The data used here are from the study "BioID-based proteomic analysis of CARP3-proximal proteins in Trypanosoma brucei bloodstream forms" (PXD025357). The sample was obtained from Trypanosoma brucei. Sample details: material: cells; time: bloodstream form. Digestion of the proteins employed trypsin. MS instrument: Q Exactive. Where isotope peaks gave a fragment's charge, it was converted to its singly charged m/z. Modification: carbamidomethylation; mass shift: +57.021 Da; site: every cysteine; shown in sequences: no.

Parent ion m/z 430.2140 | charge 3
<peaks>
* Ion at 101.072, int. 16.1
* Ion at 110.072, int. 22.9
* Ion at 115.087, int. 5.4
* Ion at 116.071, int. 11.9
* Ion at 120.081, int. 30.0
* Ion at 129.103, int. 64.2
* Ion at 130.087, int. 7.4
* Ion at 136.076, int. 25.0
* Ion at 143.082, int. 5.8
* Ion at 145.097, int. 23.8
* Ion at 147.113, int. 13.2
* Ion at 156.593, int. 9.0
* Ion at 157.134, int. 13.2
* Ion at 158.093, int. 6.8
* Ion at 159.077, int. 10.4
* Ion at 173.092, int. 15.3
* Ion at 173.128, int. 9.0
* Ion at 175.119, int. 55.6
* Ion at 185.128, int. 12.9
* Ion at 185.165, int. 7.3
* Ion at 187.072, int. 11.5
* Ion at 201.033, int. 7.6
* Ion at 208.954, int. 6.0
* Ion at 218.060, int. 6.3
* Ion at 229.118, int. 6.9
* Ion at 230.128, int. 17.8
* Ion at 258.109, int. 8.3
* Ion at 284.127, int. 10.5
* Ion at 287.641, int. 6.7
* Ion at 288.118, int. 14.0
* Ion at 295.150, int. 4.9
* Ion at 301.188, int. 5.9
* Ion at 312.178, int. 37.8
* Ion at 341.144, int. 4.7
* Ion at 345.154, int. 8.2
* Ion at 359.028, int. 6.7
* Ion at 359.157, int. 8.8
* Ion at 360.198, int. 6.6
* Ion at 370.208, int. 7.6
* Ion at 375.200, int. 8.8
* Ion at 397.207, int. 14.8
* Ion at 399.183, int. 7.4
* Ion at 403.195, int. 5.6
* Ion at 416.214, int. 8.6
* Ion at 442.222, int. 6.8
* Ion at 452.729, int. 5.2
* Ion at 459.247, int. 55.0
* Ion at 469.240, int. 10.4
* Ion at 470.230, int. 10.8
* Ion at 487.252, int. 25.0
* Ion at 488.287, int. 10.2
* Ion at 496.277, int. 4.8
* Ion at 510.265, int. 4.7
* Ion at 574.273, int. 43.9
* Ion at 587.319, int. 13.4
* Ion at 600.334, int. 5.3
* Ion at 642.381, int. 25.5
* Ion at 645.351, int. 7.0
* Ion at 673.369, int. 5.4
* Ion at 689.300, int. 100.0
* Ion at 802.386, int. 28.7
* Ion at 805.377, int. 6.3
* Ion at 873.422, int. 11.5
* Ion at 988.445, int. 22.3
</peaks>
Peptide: KTADALDDFHR
Conf.: secure
Elemental formula: C55H85N17O19; Calculated mass: 1287.6208 Da; Explained intensity: 66%; From protein: Acetyl-CoA carboxylase, putative (Tb08.10K10.720, Q57YR7); Position in protein: 1877-1887
Peaks accounted for: 689.300 is y5 | 175.119 is y1 | 459.247 is y3 | 574.273 is y4 | 312.178 is y2 | 120.081 is F immonium | 802.386 is y6 | 487.252 is b5 | 145.097 is int TA-CO | 110.072 is H immonium | 988.445 is y8 | 230.128 is y3(2+) | 173.092 is int TA | 288.118 is int TAD | 157.134 is int AL-CO | 185.128 is int AL | 187.072 is int AD | 873.422 is y7 | 470.230 is b5-NH3 | 159.077 is int AD-CO | 469.240 is b5-H2O | 156.593 is y2(2+) | 359.157 is int TADA | 416.214 is b4 | 258.109 is int ADA | 345.154 is y5(2+) | 229.118 is int LD | 442.222 is y3-NH3 | 158.093 is y1-NH3 | 287.641 is y4(2+) | 301.188 is b3 | 600.334 is b6 | 295.150 is y2-NH3